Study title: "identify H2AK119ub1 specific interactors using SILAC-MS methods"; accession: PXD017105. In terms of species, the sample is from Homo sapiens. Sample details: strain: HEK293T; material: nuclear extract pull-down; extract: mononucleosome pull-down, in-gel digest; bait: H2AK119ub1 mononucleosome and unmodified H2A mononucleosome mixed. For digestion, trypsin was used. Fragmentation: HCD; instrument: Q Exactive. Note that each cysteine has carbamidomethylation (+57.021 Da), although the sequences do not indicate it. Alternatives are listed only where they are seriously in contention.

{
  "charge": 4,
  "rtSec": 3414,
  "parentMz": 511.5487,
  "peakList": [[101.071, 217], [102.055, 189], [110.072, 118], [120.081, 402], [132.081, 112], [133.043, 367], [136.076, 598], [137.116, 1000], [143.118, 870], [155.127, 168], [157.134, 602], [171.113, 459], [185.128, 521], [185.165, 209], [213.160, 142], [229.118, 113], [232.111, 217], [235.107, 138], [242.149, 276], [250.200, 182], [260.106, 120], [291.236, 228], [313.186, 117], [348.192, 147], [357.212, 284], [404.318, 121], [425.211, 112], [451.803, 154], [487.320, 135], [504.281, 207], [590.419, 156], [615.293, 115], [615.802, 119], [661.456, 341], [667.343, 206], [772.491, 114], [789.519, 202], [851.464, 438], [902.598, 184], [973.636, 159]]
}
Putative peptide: LK[Label:13C(6)15N(2)]DFGECVIALQASVIK[Label:13C(6)15N(2)]K[Label:13C(6)15N(2)]
Estimated confidence: 0.99
Alternatives: -
Mods: a heavy SILAC label on K2, a heavy SILAC label on K17 and a heavy SILAC label on K18 | Elemental formula: C73[13C]18H155N17[15N]6O26S | Theoretical neutral mass: 2042.1660 Da | Error: -0.2 ppm | Intensity explained: 42% | Bonds covered: 9 of 17 | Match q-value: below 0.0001 | Source protein: Tyrosine-protein kinase BAZ1B (BAZ1B, Q9UIG0) | Protein positions: 1090-1107 | Precursor neutral mass: 2042.166 Da | Order not shown by the fragments: L1-K2, D3-I9, S14-V15
Interpreted peaks:
* 101.071 = immonium Q
* 102.055 = immonium E
* 120.081 = immonium F
* 133.043 = immonium C(cam)
* 137.116 = y1-H2O
* 155.127 = y1
* 250.200 = b2
* 291.236 = y2
* 313.186 = internal-ALQ
* 404.318 = y3
* 451.803 = y8++
* 487.320 = y9++
* 590.419 = y5
* 661.456 = y6
* 772.491 = y7-NH3
* 789.519 = y7
* 902.598 = y8
* 973.636 = y9